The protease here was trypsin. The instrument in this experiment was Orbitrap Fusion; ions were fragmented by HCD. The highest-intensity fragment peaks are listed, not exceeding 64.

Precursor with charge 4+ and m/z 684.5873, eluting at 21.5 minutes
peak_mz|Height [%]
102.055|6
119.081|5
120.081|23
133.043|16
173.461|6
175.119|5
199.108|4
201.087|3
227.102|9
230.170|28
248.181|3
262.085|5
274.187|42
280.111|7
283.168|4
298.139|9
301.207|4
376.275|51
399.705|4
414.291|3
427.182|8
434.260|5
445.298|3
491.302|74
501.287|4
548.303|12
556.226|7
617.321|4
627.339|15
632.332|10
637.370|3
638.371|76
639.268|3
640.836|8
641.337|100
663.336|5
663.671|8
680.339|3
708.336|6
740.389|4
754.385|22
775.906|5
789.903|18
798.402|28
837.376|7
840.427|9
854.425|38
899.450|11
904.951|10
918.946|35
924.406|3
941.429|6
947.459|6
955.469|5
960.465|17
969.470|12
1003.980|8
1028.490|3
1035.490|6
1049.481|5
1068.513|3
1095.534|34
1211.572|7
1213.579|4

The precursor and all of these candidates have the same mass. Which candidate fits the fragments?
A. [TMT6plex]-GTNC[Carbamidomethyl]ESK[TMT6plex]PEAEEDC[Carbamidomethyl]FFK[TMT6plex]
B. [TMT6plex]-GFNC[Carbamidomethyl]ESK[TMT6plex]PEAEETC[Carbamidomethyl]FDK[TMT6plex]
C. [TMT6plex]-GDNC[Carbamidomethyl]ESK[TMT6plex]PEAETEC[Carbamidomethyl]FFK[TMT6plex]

B ([TMT6plex]-GFNC[Carbamidomethyl]ESK[TMT6plex]PEAEETC[Carbamidomethyl]FDK[TMT6plex]).

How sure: 0.99
Peak identities: b7 2+ (641.337), y3 (638.371), y2 (491.302), y1 (376.275), b11 2+ (854.425), b12 2+ (918.946), whole tag (230.170), y4 (798.402), immonium F (120.081), b9 2+ (754.385), b10 2+ (789.903), b13-H2O 2+ (960.465), immonium C(cam) (133.043), b13 2+ (969.470), b3 (548.303), y5 (899.450), b7-H2O 2+ (632.332), int. PEA (298.139), int. PE (227.102), int. PEAE (427.182), int. PEAEE (556.226), b5 (837.376), immonium E (102.055), b4 (708.336), int. TC[Carbamidomethyl] (262.085), b14 2+ (1049.481), b2 (434.260), y4 2+ (399.705), int. PE-CO (199.108), int. EA (201.087), y6 (1028.490), b6 (924.406), int. SK[TMT6plex] (445.298), a4 (680.339)